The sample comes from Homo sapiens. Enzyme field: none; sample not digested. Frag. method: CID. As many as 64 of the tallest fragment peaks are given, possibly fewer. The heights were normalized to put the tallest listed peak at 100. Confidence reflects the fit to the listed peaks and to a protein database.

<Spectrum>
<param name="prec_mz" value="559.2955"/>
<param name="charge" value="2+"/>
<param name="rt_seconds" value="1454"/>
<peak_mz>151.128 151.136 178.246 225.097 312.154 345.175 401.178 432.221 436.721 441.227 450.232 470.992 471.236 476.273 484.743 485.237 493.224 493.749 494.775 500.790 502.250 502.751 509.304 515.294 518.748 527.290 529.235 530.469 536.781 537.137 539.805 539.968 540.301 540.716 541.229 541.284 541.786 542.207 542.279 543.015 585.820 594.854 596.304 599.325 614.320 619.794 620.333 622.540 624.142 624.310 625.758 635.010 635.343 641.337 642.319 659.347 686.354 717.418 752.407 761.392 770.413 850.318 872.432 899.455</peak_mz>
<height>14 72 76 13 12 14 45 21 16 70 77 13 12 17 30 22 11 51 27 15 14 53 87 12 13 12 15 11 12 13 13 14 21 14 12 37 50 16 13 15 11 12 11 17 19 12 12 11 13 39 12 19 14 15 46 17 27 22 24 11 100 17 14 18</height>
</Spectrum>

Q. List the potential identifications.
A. ERDQLKESL
Assignment confidence: very strong

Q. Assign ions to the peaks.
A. 345.175 int. KES | 401.178 b3+ | 441.227 b7-H2O++ | 450.232 b7++ | 476.273 y4+ | 484.743 b8-H2O++ | 485.237 b8-NH3++ | 493.749 b8++ | 494.775 y8++ | 529.235 b4+ | 624.310 b5-H2O+ | 642.319 b5+ | 717.418 y6+ | 752.407 b6-H2O+ | 770.413 b6+ | 899.455 b7+